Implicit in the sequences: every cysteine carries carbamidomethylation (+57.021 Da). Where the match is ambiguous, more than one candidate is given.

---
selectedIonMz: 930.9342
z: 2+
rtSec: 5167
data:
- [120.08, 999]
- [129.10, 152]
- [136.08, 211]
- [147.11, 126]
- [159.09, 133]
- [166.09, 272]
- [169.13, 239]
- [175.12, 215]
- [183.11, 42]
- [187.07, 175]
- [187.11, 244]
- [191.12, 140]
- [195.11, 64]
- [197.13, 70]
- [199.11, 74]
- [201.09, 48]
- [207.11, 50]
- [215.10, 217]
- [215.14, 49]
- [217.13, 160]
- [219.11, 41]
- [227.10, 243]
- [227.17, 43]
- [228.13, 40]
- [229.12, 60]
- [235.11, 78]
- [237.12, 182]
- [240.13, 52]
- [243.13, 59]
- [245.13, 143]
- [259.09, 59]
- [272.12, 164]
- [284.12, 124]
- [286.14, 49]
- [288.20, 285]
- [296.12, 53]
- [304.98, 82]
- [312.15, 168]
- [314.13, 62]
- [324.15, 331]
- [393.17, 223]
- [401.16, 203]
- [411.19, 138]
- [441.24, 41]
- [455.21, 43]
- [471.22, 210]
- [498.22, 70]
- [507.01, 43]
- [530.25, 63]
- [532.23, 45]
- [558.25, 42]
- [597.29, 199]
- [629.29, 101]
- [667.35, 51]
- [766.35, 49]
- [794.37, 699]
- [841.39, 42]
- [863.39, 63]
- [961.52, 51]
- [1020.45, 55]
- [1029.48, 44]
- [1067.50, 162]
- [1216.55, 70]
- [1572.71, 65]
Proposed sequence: DVGEPVPFPEPPESFAF, 99%
Mods: none | Chemical formula: C89H121N17O27 | Explained intensity: 66% | Cleavages seen: 10 of 16 | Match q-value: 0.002 | Organism: Mus musculus | Residues whose order the peaks leave open: D1-V2, P7-F8, P9-E10, P11-E13, S14-F15
Explained peaks: 166.09 [y1] | 237.12 [y2] | 471.22 [y4] | 794.37 [y7] | 1020.45 [y9] | 215.10 [b2] | 272.12 [b3] | 401.16 [b4] | 498.22 [b5] | 597.29 [b6] | 1067.50 [b10] | 219.11 [y2-18] | 187.11 [a2] | 169.13 [PV-28 internal] | 187.07 [GE internal] | 195.11 [PP internal] | 197.13 [PV internal] | 199.11 [EP-28 internal] | 207.11 [SF-28 internal] | 217.13 [PF-28 internal] | 227.10 [EP internal] | 235.11 [SF internal] | 245.13 [PF internal] | 284.12 [GEP internal] | 286.14 [VGE internal] | 296.12 [PES-18 internal] | 314.13 [PES internal] | 324.15 [PEP internal] | 411.19 [PPES internal] | 558.25 [PPESF internal] | 120.08 [Imm-F]

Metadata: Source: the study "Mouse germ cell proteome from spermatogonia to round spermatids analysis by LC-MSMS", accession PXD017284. organism=Mus musculus. Experimental condition: material: male germ cells; fraction: fraction 1. Protein cleavage by trypsin. Instrument: Q Exactive HF, HCD.